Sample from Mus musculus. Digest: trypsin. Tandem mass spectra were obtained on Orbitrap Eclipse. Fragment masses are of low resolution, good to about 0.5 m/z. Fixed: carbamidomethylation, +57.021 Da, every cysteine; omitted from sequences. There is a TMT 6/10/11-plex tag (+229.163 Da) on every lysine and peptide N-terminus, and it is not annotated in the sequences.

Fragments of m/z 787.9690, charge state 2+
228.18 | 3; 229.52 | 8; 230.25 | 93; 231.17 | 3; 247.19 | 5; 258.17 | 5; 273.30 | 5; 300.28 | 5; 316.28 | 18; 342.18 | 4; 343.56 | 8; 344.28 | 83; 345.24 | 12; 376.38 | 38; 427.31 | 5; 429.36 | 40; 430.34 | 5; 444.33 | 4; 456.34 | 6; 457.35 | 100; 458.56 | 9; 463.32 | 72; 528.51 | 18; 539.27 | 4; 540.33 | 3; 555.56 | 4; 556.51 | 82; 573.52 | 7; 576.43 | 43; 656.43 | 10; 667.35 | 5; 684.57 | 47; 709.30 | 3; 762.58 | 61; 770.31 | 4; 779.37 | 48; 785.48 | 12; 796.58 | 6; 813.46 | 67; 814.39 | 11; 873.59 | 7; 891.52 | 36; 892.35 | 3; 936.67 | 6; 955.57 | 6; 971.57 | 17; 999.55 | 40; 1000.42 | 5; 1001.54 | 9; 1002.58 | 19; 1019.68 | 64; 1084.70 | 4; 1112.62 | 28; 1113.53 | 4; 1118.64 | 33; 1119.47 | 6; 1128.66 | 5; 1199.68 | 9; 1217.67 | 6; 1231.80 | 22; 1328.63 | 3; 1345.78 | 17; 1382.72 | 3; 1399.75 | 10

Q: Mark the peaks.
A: 316.28 [a1], 344.28 [b1], 376.38 [y1], 429.36 [a2], 457.35 [b2], 463.32 [y2], 528.51 [a3], 539.27 [b3-NH3], 556.51 [b3], 576.43 [y3], 656.43 [a4], 667.35 [b4-NH3], 684.57 [b4], 762.58 [y4], 779.37 [parent-H2O++], 785.48 [a5], 796.58 [b5-NH3], 813.46 [b5], 814.39 [b5 iso1], 873.59 [y5-H2O], 891.52 [y5], 892.35 [y5 iso1], 971.57 [a6], 999.55 [b6], 1000.42 [b6 iso1], 1001.54 [y6-H2O], 1002.58 [y6-NH3], 1019.68 [y6], 1084.70 [a7], 1112.62 [b7], 1113.53 [b7 iso1], 1118.64 [y7], 1119.47 [y7 iso1], 1199.68 [b8], 1231.80 [y8]

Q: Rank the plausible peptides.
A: NLVQEWLSK [near certain]

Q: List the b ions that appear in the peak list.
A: b1, b2, b3, b4, b5, b6, b7 and b8.

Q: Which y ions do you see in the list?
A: y1, y2, y3, y4, y5, y6, y7 and y8.

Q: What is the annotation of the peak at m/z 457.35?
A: The signal at m/z 457.35 corresponds to b2, namely the first 2 residues (NL), charge 1+.